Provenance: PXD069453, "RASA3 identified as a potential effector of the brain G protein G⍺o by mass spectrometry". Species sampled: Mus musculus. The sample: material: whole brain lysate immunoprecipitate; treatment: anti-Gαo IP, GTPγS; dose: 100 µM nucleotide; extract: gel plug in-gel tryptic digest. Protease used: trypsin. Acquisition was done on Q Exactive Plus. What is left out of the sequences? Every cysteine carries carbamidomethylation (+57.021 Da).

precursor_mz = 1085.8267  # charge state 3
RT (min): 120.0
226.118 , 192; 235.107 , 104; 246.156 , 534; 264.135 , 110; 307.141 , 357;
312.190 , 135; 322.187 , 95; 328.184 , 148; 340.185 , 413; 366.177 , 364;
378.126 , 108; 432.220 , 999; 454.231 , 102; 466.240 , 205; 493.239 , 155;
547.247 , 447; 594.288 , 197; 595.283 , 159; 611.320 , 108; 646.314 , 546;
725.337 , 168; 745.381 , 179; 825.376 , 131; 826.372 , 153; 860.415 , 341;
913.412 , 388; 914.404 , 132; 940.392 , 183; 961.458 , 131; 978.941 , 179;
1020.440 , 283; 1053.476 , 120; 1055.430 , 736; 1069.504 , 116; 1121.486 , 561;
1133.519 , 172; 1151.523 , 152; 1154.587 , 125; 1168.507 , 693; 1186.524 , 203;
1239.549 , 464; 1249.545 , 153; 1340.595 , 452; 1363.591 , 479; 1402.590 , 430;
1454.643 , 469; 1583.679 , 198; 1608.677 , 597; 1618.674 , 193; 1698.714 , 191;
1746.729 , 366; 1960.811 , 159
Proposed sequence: YALDEM[Oxidation]PTTLPQGTINMNQCTDVVDGEAR [0.99]
Mods: oxidation on M6
Monoisotopic mass: 3254.4530 Da
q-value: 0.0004
Neutral mass: 3254.458 Da
Order taken from the database: Y1-A2, D4-L10, P11-I15, N16-M17, G26-E27, A28-R29
Peaks accounted for: [(226.118, "PQ internal"), (235.107, "b2+"), (246.156, "y2+"), (312.190, "TLP internal"), (432.220, "y4+"), (547.247, "y5+"), (646.314, "y6+"), (745.381, "y7+"), (860.415, "y8+"), (961.458, "y9+"), (1020.440, "b9-H2O+"), (1121.486, "y10+"), (1133.519, "b10-H2O+"), (1151.523, "b10+"), (1249.545, "y11+"), (1363.591, "y12+"), (1454.643, "y26++"), (1608.677, "y14+")]